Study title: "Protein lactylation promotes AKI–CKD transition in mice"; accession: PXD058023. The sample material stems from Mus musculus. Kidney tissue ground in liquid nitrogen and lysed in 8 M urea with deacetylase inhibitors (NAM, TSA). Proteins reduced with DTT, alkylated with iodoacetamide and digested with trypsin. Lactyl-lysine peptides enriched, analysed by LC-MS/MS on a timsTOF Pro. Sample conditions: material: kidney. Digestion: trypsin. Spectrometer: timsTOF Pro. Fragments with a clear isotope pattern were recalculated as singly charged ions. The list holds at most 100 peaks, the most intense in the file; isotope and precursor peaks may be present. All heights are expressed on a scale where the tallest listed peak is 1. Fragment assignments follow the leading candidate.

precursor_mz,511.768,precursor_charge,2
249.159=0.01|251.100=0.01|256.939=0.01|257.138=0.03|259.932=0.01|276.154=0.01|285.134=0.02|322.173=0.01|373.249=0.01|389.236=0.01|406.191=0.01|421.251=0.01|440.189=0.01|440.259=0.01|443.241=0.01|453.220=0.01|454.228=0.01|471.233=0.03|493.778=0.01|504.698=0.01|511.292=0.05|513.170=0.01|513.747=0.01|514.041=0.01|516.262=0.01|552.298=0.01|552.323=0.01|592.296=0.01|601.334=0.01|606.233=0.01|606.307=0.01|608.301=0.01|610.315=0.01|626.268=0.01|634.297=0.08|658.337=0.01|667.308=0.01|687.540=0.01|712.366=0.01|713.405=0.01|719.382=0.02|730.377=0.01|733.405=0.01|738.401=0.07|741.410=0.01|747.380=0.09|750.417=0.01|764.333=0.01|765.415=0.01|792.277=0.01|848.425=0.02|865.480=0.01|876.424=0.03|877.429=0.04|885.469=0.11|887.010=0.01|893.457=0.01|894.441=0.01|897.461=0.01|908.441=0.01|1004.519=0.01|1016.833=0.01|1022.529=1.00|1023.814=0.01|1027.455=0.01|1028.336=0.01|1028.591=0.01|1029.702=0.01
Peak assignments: 276.154 y2 +EK | 389.236 y3 +L | 552.298 y4 +Y | 738.401 y5 +K[+58.0055] | 885.469 y6 +F | 443.241 y6++ | 285.134 b2 +HF | 471.233 b3 +K[+58.0055] | 634.297 b4 +Y | 747.380 b5 +L | 876.424 b6 +E | 453.220 b3-H2O | 257.138 a2 | 719.382 a5 | 848.425 a6 | 1022.529 precursor | 592.296 int(K[+58.0055]YLE)
Top hit: HFK[+58.0055]YLEK, probability 0.75
Measured neutral mass: 1021.521 Da